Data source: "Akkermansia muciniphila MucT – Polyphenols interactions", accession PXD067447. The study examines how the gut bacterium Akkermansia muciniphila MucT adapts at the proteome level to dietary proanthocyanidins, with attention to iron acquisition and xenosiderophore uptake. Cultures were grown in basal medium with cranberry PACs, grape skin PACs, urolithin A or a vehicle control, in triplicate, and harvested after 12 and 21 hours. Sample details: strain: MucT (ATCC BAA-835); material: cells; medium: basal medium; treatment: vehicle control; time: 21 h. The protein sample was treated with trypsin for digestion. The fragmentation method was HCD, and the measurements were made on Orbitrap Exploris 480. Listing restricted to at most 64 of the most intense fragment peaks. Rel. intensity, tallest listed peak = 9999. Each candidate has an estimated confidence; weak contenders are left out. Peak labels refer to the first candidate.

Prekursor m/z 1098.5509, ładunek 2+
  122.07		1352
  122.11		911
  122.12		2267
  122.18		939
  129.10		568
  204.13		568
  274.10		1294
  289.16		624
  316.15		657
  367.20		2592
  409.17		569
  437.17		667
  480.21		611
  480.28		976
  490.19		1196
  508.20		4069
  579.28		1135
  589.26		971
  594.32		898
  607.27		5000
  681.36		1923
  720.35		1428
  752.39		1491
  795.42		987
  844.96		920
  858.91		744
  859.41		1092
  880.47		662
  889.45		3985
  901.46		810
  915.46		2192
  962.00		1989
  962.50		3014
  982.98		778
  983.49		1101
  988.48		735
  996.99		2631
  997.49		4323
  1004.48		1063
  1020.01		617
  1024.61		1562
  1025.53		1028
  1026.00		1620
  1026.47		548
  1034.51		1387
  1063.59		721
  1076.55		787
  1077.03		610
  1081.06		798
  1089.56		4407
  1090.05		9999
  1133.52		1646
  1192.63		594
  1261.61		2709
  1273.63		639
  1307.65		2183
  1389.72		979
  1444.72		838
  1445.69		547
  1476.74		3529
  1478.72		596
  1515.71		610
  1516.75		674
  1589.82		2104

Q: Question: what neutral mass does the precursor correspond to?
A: It comes to 2195.087 Da, via (m/z − 1.00728) × 2.

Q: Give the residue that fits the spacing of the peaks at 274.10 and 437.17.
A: The two peaks differ by 163.07; this matches tyrosine (Y), residue mass 163.06.

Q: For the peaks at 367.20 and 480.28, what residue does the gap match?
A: The residue mass of leucine or isoleucine (L/I) is 113.08, which matches the gap of 113.08.

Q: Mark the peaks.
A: y2+ +GK (204.13), y3+ +Y (367.20), y4+ +L (480.28), y5+ +N (594.32), y6+ +S (681.36), y7+ +A (752.39), y8+ +H (889.45), y9+ +D (1004.48), y10+ +E (1133.52), y11+ +K (1261.61), y12+ +K (1389.72), y13+ +S (1476.74), y14+ +I (1589.82), y14++ (795.42), y15++ +V (844.96), y16++ +A (880.47), y17++ +Y (962.00), b3+ +TGD (274.10), b4+ +Y (437.17), b5+ +A (508.20), b6+ +V (607.27), b7+ +I (720.35), b11+ (1192.63), b12+ +D (1307.65), b13+ +H (1444.72), b16++ +ASN (858.91), b17++ +L (915.46), b18++ +Y (996.99), y1-H2O+ (129.10), b5-H2O+ (490.19), b6-H2O+ (589.26), b18-NH3++ (988.48), a4+ (409.17), a5+ (480.21), a6+ (579.28), b16++ 13C (859.41), y17++ 13C (962.50), b18++ 13C (997.49)

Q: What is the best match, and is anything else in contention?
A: {"TGDYAVISKKEDHASNLYGK": "very high, 99%"}

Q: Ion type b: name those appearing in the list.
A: b3, b4, b5, b6, b7, b11, b12, b13, b16, b17 and b18.